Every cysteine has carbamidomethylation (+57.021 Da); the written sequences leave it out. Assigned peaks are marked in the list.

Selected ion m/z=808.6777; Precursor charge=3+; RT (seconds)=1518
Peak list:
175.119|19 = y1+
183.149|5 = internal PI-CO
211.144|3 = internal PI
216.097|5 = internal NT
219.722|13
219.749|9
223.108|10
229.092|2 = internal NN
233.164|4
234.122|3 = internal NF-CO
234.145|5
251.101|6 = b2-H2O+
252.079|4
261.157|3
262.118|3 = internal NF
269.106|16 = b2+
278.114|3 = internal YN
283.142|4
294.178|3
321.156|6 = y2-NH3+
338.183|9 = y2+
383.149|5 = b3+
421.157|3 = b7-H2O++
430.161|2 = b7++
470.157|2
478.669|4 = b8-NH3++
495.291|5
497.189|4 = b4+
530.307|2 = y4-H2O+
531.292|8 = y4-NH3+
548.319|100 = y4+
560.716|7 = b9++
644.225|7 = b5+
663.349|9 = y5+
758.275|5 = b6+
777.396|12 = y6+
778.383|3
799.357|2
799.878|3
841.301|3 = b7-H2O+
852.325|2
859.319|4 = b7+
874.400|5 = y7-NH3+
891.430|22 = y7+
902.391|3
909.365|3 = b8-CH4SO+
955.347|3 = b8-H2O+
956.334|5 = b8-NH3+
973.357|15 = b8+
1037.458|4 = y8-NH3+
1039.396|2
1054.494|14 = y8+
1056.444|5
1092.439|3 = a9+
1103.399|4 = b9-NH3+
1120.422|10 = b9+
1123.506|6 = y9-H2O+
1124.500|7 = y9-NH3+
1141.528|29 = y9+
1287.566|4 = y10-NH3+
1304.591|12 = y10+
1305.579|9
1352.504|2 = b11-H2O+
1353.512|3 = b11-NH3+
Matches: {"MHNNM[+15.9949]NTNFYSYNNDPIYR": 0.99}
Chemical formula: C104H146N30O34S2
Calculated monoisotopic mass: 2423.0059 Da
Mass error: +2.2 ppm
Matched intensity: 82%
Cleavages seen: 16 of 18
Source protein: Ubiquitin-like protein, putative (PF3D7_0922100, Q8I2T2)
Position in protein: 953-971
Precursor neutral mass: 2423.011 Da

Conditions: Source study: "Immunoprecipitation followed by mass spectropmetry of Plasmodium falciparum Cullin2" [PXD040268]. Biological source: Plasmodium falciparum 3D7. The study identifies interaction partners of Plasmodium falciparum Cullin-2 by anti-HA immunoprecipitation and mass spectrometry. Parasites expressing HA-tagged Cullin-2 (cDDHA knock-in, kept on trimethoprim) were compared with wild-type parasite control immunoprecipitates in three experiments. Recorded for this sample: material: asexual blood-stage parasites (saponin-isolated); genotype: PfCullin-2-cDDHA knock-in (HA-tagged); treatment: bait PfCullin-2-HA; extract: anti-HA immunoprecipitate. Protease: trypsin. MS instrument: Q Exactive HF | fragmentation: HCD.